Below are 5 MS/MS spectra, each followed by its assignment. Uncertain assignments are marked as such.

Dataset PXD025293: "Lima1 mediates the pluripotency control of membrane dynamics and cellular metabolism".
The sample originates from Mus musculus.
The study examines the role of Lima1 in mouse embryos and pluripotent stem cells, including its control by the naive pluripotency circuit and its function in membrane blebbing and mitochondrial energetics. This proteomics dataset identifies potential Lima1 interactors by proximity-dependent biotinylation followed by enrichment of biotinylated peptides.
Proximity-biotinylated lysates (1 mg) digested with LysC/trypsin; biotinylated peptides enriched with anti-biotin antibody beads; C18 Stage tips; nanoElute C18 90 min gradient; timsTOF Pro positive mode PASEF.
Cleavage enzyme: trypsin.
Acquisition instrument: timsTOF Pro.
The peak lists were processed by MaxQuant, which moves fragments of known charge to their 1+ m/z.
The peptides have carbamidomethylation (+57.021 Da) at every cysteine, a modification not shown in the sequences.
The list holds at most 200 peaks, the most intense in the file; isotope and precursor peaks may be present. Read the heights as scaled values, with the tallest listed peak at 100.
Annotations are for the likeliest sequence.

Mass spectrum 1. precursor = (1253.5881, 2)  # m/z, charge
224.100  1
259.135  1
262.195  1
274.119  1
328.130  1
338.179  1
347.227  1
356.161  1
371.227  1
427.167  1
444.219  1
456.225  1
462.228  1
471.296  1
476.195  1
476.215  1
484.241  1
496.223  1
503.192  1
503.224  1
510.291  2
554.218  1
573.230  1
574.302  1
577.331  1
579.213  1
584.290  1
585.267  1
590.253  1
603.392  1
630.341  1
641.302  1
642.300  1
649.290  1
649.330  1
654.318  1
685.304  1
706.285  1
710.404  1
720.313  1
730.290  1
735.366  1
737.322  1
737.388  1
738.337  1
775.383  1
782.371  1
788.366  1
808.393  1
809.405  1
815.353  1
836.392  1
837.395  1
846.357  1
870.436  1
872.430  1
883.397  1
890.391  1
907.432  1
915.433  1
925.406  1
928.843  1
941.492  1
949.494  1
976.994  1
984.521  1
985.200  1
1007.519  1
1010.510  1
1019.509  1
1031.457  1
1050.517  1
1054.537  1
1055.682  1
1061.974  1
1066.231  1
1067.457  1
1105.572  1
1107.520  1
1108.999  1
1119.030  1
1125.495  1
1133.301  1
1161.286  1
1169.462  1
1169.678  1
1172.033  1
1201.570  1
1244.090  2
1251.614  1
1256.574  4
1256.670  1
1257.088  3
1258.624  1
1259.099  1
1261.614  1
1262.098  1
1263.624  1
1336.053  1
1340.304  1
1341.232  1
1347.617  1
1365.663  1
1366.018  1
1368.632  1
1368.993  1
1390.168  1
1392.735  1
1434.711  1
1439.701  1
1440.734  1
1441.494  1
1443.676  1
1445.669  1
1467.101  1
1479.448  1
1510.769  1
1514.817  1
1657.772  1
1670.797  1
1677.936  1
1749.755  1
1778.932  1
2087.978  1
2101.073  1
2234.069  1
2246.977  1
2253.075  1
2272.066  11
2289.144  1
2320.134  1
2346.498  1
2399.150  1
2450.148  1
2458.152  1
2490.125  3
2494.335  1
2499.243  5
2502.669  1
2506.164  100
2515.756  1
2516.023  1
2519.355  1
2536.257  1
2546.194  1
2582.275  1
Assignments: 347.227 (y3); 476.215 (b5); 510.291 (y4); 573.230 (b6-NH3); 590.253 (b6); 710.404 (y6); 720.313 (b7-NH3); 737.322 (b7); 808.393 (a8); 836.392 (b8); 870.436 (y7); 890.391 (b9-NH3); 907.432 (b9); 1067.457 (b10); 1365.663 (y12-NH3); 1439.701 (y13); 1670.797 (y15); 2087.978 (y19); 2246.977 (b21); 2272.066 (y21); 2506.164 (prec)
Interpretation: YAPSGNFVACGGLDNICSIYSLK
Posterior probability: 0.60
Other contenders: none in contention

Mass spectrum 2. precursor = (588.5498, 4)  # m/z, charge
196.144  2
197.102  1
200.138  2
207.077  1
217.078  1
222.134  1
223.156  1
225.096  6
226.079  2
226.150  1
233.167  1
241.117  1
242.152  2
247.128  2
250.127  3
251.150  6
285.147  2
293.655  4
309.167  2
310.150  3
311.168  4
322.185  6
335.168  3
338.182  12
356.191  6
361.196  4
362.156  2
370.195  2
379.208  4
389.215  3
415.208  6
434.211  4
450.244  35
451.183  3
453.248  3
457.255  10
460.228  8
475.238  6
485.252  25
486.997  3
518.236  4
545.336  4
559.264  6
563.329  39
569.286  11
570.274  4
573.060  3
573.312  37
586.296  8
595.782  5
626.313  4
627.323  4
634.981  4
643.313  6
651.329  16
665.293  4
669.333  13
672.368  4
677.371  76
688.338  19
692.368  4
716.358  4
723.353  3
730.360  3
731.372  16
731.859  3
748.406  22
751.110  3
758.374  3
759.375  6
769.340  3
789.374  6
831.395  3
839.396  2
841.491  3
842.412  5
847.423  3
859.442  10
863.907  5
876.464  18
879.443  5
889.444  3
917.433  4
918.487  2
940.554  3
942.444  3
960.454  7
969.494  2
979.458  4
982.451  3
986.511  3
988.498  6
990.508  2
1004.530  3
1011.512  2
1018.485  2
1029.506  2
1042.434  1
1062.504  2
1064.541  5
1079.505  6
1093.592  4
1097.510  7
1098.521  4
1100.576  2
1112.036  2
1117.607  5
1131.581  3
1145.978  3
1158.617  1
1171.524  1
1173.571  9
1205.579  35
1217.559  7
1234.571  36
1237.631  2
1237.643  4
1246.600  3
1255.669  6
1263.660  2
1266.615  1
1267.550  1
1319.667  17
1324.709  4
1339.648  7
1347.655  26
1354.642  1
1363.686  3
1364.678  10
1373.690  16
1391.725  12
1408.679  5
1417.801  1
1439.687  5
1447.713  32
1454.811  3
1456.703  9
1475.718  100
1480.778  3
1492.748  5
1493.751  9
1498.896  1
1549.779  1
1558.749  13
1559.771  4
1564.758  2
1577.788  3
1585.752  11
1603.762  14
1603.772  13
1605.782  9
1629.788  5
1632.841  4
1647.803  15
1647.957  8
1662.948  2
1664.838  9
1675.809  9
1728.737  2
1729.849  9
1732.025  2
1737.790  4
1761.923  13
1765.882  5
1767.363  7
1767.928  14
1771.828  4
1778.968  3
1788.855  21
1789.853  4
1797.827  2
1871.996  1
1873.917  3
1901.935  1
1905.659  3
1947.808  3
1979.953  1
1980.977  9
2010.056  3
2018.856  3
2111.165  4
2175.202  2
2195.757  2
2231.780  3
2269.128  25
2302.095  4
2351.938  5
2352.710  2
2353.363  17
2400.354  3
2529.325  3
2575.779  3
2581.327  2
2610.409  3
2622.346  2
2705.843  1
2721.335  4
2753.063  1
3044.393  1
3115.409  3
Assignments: 223.156 (int. HL-CO); 225.096 (b2-H2O); 226.079 (b2-NH3); 251.150 (int. HL); 322.185 (y2); 338.182 (b3-H2O); 356.191 (b3); 362.156 (int. SHH); 379.208 (int. HLQ); 389.215 (int. IQF); 450.244 (y3); 475.238 (int. SHHL); 485.252 (b4-H2O); 518.236 (int. FT[Dehydrated]TW); 563.329 (y4); 586.296 (b5); 669.333 (b6-H2O); 677.371 (y5); 748.406 (y6); 859.442 (y7-NH3); 876.464 (y7); 942.444 (b8-H2O); 960.454 (b8); 1004.530 (y8); 1079.505 (b9-H2O); 1097.510 (b9); 1098.521 (b9 M+1); 1100.576 (y9-NH3); 1117.607 (y9); 1234.571 (b10); 1237.643 (y10-NH3); 1319.667 (a11); 1347.655 (b11); 1391.725 (y11); 1447.713 (a12); 1475.718 (b12); 1585.752 (b13-H2O); 1603.772 (b13); 1647.803 (y13-NH3); 1664.838 (y13); 1765.882 (y14); 1771.828 (b15-NH3); 1788.855 (b15); 1789.853 (b15 M+1); 1901.935 (b16)
Interpretation: QNLFT[Dehydrated]TWSHHLQQANIQFR
Posterior probability: 0.70
Other contenders: QNLFTT[Dehydrated]WSHHLQQANIQFR (confidence 0.20)

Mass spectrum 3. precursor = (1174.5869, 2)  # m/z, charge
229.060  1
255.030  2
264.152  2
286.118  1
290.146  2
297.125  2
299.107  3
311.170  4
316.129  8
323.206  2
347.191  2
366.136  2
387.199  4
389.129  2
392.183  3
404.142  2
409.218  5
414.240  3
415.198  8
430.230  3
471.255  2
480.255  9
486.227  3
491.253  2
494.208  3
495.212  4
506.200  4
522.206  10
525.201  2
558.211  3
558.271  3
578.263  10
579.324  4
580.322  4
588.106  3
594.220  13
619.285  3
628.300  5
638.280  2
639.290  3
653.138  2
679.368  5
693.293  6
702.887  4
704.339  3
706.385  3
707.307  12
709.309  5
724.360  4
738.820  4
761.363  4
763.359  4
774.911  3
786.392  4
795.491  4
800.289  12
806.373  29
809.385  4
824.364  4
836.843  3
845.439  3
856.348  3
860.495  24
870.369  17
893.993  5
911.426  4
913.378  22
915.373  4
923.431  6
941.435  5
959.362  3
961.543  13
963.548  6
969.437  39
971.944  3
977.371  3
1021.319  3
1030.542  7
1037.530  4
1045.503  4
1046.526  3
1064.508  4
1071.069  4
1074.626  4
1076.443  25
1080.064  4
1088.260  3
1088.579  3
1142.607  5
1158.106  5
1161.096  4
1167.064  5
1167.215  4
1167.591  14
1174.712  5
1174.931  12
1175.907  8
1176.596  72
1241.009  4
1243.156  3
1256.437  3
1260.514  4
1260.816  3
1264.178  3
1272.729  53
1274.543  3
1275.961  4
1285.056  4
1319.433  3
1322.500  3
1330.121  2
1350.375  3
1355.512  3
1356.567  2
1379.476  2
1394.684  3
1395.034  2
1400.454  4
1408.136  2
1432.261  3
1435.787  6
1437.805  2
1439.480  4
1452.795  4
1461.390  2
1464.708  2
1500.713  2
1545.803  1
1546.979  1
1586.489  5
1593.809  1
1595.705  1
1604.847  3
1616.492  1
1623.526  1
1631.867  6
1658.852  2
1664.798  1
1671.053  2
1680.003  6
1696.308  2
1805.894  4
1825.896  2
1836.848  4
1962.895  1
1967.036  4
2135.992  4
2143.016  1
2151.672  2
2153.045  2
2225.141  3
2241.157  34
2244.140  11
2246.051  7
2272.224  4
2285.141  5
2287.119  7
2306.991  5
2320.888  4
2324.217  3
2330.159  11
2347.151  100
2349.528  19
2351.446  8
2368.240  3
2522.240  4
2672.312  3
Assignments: 392.183 (int. YDL); 409.218 (y3); 480.255 (y4); 494.208 (a4); 522.206 (b4); 579.324 (y5); 800.289 (b6); 860.495 (y8); 913.378 (b7); 961.543 (y9); 1074.626 (y10); 1076.443 (b8); 1272.729 (y12); 1274.543 (b10); 1435.787 (y13)
Interpretation: VCM[Dioxidation]VYDLYPTLTPLAVAYAR
Posterior probability: 0.90
Other contenders: none in contention

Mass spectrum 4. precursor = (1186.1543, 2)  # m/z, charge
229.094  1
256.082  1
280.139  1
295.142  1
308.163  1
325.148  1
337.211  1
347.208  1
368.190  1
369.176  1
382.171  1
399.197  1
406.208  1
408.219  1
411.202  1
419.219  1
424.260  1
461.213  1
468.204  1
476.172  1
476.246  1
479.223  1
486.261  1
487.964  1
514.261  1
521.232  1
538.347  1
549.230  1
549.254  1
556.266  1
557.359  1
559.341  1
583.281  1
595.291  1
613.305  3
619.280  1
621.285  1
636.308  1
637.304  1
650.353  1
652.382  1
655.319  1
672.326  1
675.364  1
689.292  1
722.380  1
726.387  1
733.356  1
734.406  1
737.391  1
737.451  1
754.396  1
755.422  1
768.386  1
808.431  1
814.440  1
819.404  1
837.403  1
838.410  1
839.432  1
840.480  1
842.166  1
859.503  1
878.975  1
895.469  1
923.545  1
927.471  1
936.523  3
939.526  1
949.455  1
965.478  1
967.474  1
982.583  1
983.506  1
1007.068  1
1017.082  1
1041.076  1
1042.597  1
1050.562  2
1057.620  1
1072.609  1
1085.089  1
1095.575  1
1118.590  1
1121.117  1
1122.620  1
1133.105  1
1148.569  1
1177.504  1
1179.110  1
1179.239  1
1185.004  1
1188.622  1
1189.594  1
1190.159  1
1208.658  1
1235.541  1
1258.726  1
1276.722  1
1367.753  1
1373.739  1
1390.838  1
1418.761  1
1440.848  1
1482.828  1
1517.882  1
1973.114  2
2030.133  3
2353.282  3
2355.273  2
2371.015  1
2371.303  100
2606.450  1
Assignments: 229.094 (b2); 325.148 (b3-NH3); 382.171 (b4-NH3); 399.197 (b4); 419.219 (y5); 476.246 (y6); 479.223 (b5-NH3); 583.281 (b6); 595.291 (y7-H2O); 613.305 (y7); 636.308 (b7-H2O); 726.387 (y8); 837.403 (b9-NH3); 859.503 (y17++); 936.523 (y10); 939.526 (b18-H2O++); 1041.076 (b21++); 1050.562 (y11); 1095.575 (b11); 1208.658 (b12); 1258.726 (y13-H2O); 1276.722 (y13); 1418.761 (b14-NH3); 1517.882 (y15); 1973.114 (y20); 2030.133 (y21); 2371.303 (prec)
Interpretation: NNLGPSASLQLLLNPLLHGGASGK
Posterior probability: 0.90
Other contenders: none in contention

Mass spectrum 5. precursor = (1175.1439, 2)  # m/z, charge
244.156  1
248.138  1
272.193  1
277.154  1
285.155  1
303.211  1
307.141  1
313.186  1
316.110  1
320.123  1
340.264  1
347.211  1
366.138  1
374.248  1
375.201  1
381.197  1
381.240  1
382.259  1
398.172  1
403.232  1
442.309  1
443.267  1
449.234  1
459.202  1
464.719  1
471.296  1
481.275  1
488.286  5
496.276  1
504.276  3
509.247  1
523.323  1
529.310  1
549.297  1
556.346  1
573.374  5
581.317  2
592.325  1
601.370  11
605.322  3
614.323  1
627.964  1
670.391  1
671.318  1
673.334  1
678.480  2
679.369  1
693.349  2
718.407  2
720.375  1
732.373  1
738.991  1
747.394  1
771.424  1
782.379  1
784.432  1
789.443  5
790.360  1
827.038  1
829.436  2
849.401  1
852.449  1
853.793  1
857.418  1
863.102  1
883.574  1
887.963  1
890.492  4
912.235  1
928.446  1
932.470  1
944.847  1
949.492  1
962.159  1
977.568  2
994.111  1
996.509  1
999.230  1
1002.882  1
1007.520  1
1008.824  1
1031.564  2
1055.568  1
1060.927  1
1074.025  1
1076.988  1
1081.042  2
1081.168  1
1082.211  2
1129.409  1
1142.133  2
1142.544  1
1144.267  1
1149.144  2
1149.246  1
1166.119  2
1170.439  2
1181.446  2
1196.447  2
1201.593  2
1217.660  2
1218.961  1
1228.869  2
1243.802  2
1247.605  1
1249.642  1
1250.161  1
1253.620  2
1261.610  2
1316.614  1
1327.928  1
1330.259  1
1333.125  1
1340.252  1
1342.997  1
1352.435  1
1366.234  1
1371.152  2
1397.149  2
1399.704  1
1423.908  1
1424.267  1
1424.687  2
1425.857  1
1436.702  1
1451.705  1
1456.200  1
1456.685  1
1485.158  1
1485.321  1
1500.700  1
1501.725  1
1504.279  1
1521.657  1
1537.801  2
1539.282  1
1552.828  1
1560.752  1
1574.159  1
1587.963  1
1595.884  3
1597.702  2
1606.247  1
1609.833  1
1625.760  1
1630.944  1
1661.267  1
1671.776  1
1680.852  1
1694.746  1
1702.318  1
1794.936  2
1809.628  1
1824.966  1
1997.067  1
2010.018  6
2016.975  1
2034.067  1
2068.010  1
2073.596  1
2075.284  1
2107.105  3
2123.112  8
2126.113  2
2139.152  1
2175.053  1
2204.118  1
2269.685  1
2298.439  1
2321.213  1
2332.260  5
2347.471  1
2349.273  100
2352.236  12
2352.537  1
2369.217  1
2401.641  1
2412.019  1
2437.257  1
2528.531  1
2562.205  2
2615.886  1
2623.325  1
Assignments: 403.232 (y3); 504.276 (y4); 573.374 (a6); 601.370 (b6); 605.322 (y5); 670.391 (b7-H2O); 718.407 (y6); 789.443 (y7); 890.492 (y8); 996.509 (y20-H2O++); 1217.660 (y11-H2O); 2010.018 (y20); 2123.112 (y21); 2349.273 (prec)
Interpretation: IILGGFSQGGALS[Dehydrated]LYTALTTQQK
Posterior probability: 0.25
Other contenders: IILGGFS[Dehydrated]QGGALSLYTALTTQQK (confidence 0.10)